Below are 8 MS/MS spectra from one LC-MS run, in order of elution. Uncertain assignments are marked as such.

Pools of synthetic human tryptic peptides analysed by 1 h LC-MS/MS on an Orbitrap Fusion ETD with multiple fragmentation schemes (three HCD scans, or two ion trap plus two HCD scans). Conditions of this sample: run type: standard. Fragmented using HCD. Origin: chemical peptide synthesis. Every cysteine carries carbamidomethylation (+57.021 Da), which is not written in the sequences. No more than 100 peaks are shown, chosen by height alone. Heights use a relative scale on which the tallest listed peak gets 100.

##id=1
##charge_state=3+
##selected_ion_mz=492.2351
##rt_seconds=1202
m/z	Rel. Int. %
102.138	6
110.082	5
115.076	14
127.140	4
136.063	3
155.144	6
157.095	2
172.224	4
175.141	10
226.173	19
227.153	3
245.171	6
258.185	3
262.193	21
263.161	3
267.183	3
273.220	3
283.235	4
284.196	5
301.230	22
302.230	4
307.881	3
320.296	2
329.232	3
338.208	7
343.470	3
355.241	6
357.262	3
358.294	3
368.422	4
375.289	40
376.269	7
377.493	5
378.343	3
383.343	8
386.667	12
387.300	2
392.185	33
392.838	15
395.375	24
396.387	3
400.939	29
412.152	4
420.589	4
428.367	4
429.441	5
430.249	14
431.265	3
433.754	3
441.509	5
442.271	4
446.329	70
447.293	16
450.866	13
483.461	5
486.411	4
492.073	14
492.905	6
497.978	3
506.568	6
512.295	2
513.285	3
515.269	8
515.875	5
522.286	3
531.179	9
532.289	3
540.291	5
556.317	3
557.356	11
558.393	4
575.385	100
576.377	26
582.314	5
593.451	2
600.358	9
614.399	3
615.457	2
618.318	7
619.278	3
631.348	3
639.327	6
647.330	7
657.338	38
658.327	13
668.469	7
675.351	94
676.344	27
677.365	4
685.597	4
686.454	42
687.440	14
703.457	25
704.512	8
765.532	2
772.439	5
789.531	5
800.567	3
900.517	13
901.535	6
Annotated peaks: 386.667: b7++
Possible sequences:
1) YHETSGPQEALSR, possible, 60%
2) anything else, possible, 40%
Neutral mass: 1473.683 Da

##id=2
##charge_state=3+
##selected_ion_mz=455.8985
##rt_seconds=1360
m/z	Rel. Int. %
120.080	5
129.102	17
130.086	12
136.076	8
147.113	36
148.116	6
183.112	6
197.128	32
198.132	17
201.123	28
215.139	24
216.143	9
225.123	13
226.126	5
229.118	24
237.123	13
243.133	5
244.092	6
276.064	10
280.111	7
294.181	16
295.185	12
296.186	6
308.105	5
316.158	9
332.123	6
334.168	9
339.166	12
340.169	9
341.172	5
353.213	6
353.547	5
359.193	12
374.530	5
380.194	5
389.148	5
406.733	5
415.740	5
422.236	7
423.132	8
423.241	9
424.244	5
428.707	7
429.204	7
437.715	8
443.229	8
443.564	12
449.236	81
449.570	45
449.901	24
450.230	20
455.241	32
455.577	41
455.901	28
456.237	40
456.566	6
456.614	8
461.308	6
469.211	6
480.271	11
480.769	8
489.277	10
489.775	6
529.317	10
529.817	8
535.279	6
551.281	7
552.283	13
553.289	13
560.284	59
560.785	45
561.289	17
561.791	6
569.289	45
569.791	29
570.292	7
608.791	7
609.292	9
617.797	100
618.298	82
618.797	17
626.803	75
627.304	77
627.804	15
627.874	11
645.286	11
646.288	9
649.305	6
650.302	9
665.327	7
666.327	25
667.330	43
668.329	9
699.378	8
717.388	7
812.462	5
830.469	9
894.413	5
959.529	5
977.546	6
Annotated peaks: 147.113: y1 +K | 717.388: y6 | 830.469: y7 +I | 415.740: y7++ | 977.546: y8 +F | 489.277: y8++ | 569.289: y9++ +C | 626.803: y10++ +D | 229.118: b2 +ID | 389.148: b3 +C | 649.305: b5 +FI | 129.102: y1-H2O | 130.086: y1-NH3 | 359.193: y3-H2O | 699.378: y6-H2O | 812.462: y7-H2O | 406.733: y7-H2O++ | 959.529: y8-H2O | 480.271: y8-H2O++ | 560.284: y9-H2O++ | 617.797: y10-H2O++ | 437.715: b7-H2O++ | 201.123: a2 | 455.901: p+++ | 276.064: internal-DC | 280.111: internal-CF-CO | 308.105: internal-CF | 423.132: internal-DCF | 120.080: immonium F | 148.116: y1 M+1 | 456.237: p+++ M+1 | 480.769: y8-H2O++ M+1 | 489.775: y8++ M+1 | 560.785: y9-H2O++ M+1 | 561.289: y9-H2O++ M+2 | 561.791: y9-H2O++ M+3 | 569.791: y9++ M+1 | 570.292: y9++ M+2 | 618.298: y10-H2O++ M+1 | 618.797: y10-H2O++ M+2 | 627.304: y10++ M+1 | 627.804: y10++ M+2
Possible sequences:
1) IDCFISRPTEK, confident, 99%
Explained intensity: 54% | Cleavages seen: 6 of 10 | Neutral mass: 1364.674 Da

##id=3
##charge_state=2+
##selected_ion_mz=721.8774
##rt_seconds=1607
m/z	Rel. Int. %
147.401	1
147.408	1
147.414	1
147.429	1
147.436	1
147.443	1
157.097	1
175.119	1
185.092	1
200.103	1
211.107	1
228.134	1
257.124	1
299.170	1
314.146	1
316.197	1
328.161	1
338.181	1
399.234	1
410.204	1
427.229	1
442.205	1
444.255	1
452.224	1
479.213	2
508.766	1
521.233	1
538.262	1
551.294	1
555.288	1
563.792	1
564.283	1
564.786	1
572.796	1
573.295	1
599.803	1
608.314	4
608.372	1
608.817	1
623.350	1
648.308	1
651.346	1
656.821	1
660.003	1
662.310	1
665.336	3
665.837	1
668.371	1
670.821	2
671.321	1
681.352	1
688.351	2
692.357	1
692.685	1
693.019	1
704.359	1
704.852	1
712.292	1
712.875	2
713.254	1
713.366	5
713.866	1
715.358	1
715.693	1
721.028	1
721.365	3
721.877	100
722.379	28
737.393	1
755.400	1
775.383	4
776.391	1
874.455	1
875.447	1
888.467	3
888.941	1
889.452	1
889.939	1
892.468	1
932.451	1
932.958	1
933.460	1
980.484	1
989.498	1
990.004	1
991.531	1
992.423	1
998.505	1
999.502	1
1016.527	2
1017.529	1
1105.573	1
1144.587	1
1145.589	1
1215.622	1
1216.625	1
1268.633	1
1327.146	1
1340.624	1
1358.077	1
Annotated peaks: 175.119: y1 +R | 338.181: y2 +Y | 452.224: y3 +N | 551.294: y4 +V | 688.351: y5 +H | 775.383: y6 +S | 888.467: y7 +L | 1016.527: y8 +Q | 508.766: y8++ | 1144.587: y9 +Q | 572.796: y9++ | 1215.622: y10 +A | 608.314: y10++ | 665.336: y11++ +N | 228.134: b2 +IN | 299.170: b3 +A | 427.229: b4 +Q | 555.288: b5 +Q | 668.371: b6 +L | 755.400: b7 +S | 892.468: b8 +H | 991.531: b9 +V | 1105.573: b10 +N | 1268.633: b11 +Y | 999.502: y8-NH3 | 563.792: y9-H2O++ | 564.283: y9-NH3++ | 599.803: y10-NH3++ | 656.821: y11-NH3++ | 211.107: b2-NH3 | 410.204: b4-NH3 | 538.262: b5-NH3 | 651.346: b6-NH3 | 737.393: b7-H2O | 874.455: b8-H2O | 399.234: a4 | 712.875: p-H2O++ | 713.366: p-NH3++ | 721.877: p++ | 200.103: internal-AQ | 257.124: internal-QQ | 314.146: internal-NAQ | 328.161: internal-AQQ | 442.205: internal-NAQQ | 564.786: y9-NH3++ M+1 | 573.295: y9++ M+1 | 608.817: y10++ M+1 | 665.837: y11++ M+1 | 713.866: p-NH3++ M+1 | 722.379: p++ M+1 | 776.391: y6 M+1 | 1017.529: y8 M+1 | 1145.589: y9 M+1 | 1216.625: y10 M+1
Possible sequences:
1) INAQQLSHVNYR, confident, 99%
Explained intensity: 91% | Cleavages seen: 11 of 11 | Neutral mass: 1441.740 Da

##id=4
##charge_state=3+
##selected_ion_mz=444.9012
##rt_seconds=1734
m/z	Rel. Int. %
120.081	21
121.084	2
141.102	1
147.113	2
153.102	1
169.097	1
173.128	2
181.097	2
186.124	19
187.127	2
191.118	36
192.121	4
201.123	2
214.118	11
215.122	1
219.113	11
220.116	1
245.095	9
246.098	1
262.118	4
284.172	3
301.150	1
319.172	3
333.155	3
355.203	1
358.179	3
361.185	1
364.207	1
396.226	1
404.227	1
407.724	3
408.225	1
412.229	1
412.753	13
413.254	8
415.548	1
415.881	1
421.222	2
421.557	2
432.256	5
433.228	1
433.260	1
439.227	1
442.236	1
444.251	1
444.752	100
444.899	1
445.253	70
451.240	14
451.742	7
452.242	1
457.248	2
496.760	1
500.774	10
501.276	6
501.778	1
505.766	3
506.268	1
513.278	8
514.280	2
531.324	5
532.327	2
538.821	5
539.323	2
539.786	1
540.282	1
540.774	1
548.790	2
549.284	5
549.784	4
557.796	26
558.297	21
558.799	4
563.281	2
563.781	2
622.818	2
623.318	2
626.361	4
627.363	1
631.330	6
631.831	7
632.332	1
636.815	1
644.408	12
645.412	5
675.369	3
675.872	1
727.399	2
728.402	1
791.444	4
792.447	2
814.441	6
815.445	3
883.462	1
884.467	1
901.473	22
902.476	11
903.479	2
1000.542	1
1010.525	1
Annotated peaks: 147.113: y1 +K | 284.172: y2 +H | 412.229: y3 +Q | 513.278: y4 +T | 626.361: y5 +L | 364.207: y6++ +T | 814.441: y7 +S | 407.724: y7++ | 901.473: y8 +S | 451.240: y8++ | 1000.542: y9 +V | 500.774: y9++ | 557.796: y10++ +N | 631.330: y11++ +F | 421.222: y11+++ | 219.113: b2 +AF | 333.155: b3 +N | 355.203: y6-H2O++ | 883.462: y8-H2O | 442.236: y8-H2O++ | 548.790: y10-H2O++ | 549.284: y10-NH3++ | 622.818: y11-NH3++ | 191.118: a2 | 439.227: p-NH3+++ | 444.899: p+++ | 186.124: internal-NV-CO | 214.118: internal-NV | 262.118: internal-FN | 301.150: internal-NVS | 361.185: internal-FNV | 120.081: immonium F | 121.084: immonium F M+1 | 187.127: internal-NV-CO M+1 | 192.121: a2 M+1 | 215.122: internal-NV M+1 | 220.116: b2 M+1 | 408.225: y7++ M+1 | 421.557: y11+++ M+1 | 451.742: y8++ M+1 | 452.242: y8++ M+2 | 501.276: y9++ M+1 | 501.778: y9++ M+2 | 514.280: y4 M+1 | 549.784: y10-NH3++ M+1 | 558.297: y10++ M+1 | 558.799: y10++ M+2 | 623.318: y11-NH3++ M+1 | 627.363: y5 M+1 | 631.831: y11++ M+1 | 632.332: y11++ M+2 | 815.445: y7 M+1 | 884.467: y8-H2O M+1 | 902.476: y8 M+1 | 903.479: y8 M+2
Possible sequences:
1) AFNVSSTLTQHK, confident, 99%
Explained intensity: 52% | Cleavages seen: 11 of 11 | Neutral mass: 1331.682 Da

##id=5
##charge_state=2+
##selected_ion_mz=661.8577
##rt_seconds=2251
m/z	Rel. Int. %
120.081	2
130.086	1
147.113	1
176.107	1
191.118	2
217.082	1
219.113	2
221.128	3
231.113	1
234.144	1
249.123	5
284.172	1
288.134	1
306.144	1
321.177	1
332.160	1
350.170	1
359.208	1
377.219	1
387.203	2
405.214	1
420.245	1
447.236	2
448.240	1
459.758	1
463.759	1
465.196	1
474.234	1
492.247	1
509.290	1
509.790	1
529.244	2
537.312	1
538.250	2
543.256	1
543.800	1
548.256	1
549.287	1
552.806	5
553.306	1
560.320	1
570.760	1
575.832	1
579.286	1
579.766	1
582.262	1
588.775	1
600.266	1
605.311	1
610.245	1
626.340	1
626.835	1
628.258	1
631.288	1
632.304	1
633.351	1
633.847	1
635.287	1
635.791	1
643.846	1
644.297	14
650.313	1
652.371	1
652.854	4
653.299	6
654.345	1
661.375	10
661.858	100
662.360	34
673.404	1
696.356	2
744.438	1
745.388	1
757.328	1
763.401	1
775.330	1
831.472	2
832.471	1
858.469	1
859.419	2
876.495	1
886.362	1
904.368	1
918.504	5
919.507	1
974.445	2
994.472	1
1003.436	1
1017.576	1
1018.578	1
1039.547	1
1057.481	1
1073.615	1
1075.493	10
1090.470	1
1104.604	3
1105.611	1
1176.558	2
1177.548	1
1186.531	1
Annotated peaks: 147.113: y1 +K | 284.172: y2 +H | 447.236: y3 +Y | 560.320: y4 +I | 673.404: y5 +L | 744.438: y6 +A | 831.472: y7 +S | 918.504: y8 +S | 459.758: y8++ | 1017.576: y9 +V | 509.290: y9++ | 1104.604: y10 +S | 552.806: y10++ | 626.340: y11++ +F | 219.113: b2 +AF | 306.144: b3 +S | 405.214: b4 +V | 492.247: b5 +S | 650.313: b7 +SA | 763.401: b8 +L | 1039.547: b10 +IY | 130.086: y1-NH3 | 543.800: y10-H2O++ | 288.134: b3-H2O | 387.203: b4-H2O | 474.234: b5-H2O | 632.304: b7-H2O | 745.388: b8-H2O | 858.469: b9-H2O | 191.118: a2 | 377.219: a4 | 652.854: p-H2O++ | 661.858: p++ | 120.081: immonium F | 448.240: y3 M+1 | 509.790: y9++ M+1 | 553.306: y10++ M+1 | 662.360: p++ M+1 | 832.471: y7 M+1 | 919.507: y8 M+1 | 1018.578: y9 M+1 | 1105.611: y10 M+1
Possible sequences:
1) AFSVSSALIYHK, confident, 99%
Explained intensity: 69% | Cleavages seen: 11 of 11 | Neutral mass: 1321.701 Da

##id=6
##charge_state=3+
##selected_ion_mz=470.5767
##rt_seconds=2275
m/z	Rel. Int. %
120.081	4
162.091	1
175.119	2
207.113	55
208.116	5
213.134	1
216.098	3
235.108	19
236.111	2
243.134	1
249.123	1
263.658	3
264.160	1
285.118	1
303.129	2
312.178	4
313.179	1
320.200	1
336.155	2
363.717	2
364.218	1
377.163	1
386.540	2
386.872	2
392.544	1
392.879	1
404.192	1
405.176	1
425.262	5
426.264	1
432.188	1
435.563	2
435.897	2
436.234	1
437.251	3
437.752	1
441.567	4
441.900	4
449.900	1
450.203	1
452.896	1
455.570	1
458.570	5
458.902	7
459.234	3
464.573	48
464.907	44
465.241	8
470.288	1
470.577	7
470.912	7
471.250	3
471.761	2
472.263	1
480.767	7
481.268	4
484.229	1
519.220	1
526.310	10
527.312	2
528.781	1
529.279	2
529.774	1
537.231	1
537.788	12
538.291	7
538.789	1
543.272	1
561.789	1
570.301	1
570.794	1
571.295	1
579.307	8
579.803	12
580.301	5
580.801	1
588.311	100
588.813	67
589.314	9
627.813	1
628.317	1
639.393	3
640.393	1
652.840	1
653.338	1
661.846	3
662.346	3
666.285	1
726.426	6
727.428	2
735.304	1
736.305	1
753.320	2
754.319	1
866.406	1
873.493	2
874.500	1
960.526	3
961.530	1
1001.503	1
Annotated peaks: 175.119: y1 +R | 312.178: y2 +H | 425.262: y3 +I | 213.134: y3++ | 526.310: y4 +T | 263.658: y4++ | 639.393: y5 +L | 320.200: y5++ | 726.426: y6 +S | 363.717: y6++ | 873.493: y7 +F | 437.251: y7++ | 960.526: y8 +S | 480.767: y8++ | 537.788: y9++ +N | 588.311: y10++ +T | 392.544: y10+++ | 661.846: y11++ +F | 441.567: y11+++ | 235.108: b2 +SF | 336.155: b3 +T | 450.203: b4 +N | 537.231: b5 +S | 528.781: y9-H2O++ | 529.279: y9-NH3++ | 579.307: y10-H2O++ | 579.803: y10-NH3++ | 652.840: y11-H2O++ | 653.338: y11-NH3++ | 432.188: b4-H2O | 519.220: b5-H2O | 666.285: b6-H2O | 753.320: b7-H2O | 866.406: b8-H2O | 207.113: a2 | 464.573: p-H2O+++ | 470.577: p+++ | 216.098: internal-TN | 249.123: internal-FT | 285.118: internal-TNS-H2O | 303.129: internal-TNS | 120.081: immonium F | 208.116: a2 M+1 | 236.111: b2 M+1 | 264.160: y4++ M+1 | 313.179: y2 M+1 | 364.218: y6++ M+1 | 392.879: y10+++ M+1 | 426.264: y3 M+1 | 437.752: y7++ M+1 | 441.900: y11+++ M+1 | 464.907: p-H2O+++ M+1 | 465.241: p-H2O+++ M+2 | 470.912: p+++ M+1 | 471.250: p+++ M+2 | 481.268: y8++ M+1 | 527.312: y4 M+1 | 538.291: y9++ M+1 | 538.789: y9++ M+2 | 580.301: y10-NH3++ M+1 | 580.801: y10-NH3++ M+2 | 588.813: y10++ M+1 | 589.314: y10++ M+2 | 640.393: y5 M+1 | 662.346: y11++ M+1 | 727.428: y6 M+1 | 754.319: b7-H2O M+1 | 874.500: y7 M+1 | 961.530: y8 M+1
Possible sequences:
1) SFTNSFSLTIHR, confident, 99%
Explained intensity: 93% | Cleavages seen: 11 of 11 | Neutral mass: 1408.708 Da

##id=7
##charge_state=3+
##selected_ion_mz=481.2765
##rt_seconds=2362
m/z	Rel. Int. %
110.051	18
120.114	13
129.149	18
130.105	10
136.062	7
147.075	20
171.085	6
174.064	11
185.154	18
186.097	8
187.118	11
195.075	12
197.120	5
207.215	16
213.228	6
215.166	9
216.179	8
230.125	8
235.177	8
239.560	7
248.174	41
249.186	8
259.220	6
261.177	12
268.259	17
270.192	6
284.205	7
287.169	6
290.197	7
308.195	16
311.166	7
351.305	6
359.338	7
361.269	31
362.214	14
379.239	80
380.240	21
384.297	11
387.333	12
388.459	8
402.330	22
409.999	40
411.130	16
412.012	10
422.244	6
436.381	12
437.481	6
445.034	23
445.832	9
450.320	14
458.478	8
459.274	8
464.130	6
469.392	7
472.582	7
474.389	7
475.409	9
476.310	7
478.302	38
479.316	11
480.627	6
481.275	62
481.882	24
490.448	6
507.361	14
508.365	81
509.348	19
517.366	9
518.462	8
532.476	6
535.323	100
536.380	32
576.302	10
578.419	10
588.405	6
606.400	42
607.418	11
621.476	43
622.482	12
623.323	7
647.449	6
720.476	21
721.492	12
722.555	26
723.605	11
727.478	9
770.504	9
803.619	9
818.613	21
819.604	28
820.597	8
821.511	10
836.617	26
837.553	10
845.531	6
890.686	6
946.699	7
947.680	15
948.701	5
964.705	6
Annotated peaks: 481.275: p+++
Possible sequences:
1) HGLAVGANTIFLTK, possible, 60%
2) anything else, possible, 40%
Neutral mass: 1440.808 Da

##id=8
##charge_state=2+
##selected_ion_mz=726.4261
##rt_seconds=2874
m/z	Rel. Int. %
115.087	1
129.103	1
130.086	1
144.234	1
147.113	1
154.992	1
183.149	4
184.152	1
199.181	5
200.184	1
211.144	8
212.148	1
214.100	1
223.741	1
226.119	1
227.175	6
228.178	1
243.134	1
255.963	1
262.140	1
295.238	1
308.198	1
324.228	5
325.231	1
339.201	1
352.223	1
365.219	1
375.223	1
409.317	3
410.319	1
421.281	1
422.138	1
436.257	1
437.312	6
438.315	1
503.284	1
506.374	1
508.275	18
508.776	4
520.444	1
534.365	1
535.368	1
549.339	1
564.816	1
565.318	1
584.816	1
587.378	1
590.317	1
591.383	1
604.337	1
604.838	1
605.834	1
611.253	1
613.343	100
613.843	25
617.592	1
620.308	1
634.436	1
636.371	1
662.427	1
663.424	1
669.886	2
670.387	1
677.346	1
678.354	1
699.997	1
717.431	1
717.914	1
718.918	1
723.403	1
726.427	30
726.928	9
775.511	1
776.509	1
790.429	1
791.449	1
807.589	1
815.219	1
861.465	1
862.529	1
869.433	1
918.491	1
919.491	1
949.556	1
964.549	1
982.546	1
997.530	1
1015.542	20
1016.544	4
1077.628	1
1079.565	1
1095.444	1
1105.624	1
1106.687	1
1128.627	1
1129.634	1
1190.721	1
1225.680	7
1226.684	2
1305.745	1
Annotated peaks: 147.113: y1 +K | 262.140: y2 +D | 375.223: y3 +L | 503.284: y4 +Q | 590.317: y5 +S | 677.346: y6 +S | 790.429: y7 +I | 861.465: y8 +A | 918.491: y9 +G | 1015.542: y10 +P | 508.275: y10++ | 1128.627: y11 +L | 564.816: y11++ | 1225.680: y12 +P | 613.343: y12++ | 669.886: y13++ +L | 227.175: b2 +LL | 324.228: b3 +P | 437.312: b4 +L | 534.365: b5 +P | 591.383: b6 +G | 662.427: b7 +A | 775.511: b8 +I | 1077.628: b11 +SSQ | 1190.721: b12 +L | 1305.745: b13 +D | 129.103: y1-H2O | 130.086: y1-NH3 | 997.530: y10-H2O | 604.337: y12-H2O++ | 199.181: a2 | 409.317: a4 | 717.914: p-NH3++ | 726.427: p++ | 183.149: internal-LP-CO | 211.144: internal-LP | 226.119: internal-PGA | 308.198: internal-PLP | 339.201: internal-LPGA | 365.219: internal-PLPG | 421.281: internal-LPLP | 436.257: internal-PLPGA | 549.339: internal-PLPGAI | 184.152: internal-LP-CO M+1 | 200.184: a2 M+1 | 212.148: internal-LP M+1 | 228.178: b2 M+1 | 325.231: b3 M+1 | 410.319: a4 M+1 | 438.315: b4 M+1 | 508.776: y10++ M+1 | 535.368: b5 M+1 | 565.318: y11++ M+1 | 604.838: y12-H2O++ M+1 | 613.843: y12++ M+1 | 663.424: b7 M+1 | 670.387: y13++ M+1 | 678.354: y6 M+1 | 726.928: p++ M+1 | 776.509: b8 M+1 | 919.491: y9 M+1 | 1016.544: y10 M+1 | 1129.634: y11 M+1 | 1226.684: y12 M+1
Possible sequences:
1) LLPLPGAISSQLDK, probable, 90%
Explained intensity: 99% | Cleavages seen: 13 of 13 | Neutral mass: 1450.838 Da